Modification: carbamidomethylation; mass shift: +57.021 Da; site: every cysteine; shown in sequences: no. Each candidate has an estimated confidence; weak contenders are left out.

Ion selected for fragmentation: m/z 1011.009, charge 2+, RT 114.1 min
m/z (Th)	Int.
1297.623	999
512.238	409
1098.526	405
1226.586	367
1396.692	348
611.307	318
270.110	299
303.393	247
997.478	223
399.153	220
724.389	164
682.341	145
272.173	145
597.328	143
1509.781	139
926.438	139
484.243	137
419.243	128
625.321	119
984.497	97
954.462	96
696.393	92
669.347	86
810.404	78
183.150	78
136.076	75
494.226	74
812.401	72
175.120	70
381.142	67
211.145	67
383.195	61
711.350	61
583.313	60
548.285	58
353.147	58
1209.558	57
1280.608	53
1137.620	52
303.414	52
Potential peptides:
- IPGDELVAQTANTYEFPR (prob. 99%)
Mods: none
Molecular formula: C90H137N23O30
Intensity explained: 86%
Cleavages seen: 16 of 17
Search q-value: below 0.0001
Protein match: GEO07745p1 (BcDNA:RE41194, Q9VWT7)
Protein's organism: Drosophila melanogaster
Observed mass: 2020.003 Da
Order taken from the database: G3-D4
Peak annotations:
136.076 → Imm-Y
175.120 → y1
183.150 → a2
211.145 → b2
270.110 → int(PGD)
272.173 → y2
383.195 → b4
399.153 → int(PGDE)
419.243 → y3
484.243 → a5
494.226 → b5-H2O
512.238 → b5
548.285 → y4
597.328 → a6
611.307 → int(PGDELV)
625.321 → b6
696.393 → a7
711.350 → y5
724.389 → b7
812.401 → y6
926.438 → y7
954.462 → y17 2+
997.478 → y8
1098.526 → y9
1209.558 → y10-NH3
1226.586 → y10
1280.608 → y11-NH3
1297.623 → y11
1396.692 → y12
1509.781 → y13

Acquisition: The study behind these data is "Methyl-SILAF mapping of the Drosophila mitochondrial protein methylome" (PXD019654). Sample from Drosophila melanogaster. The peptides come from proteins digested with trypsin. Fragment ions were generated by HCD.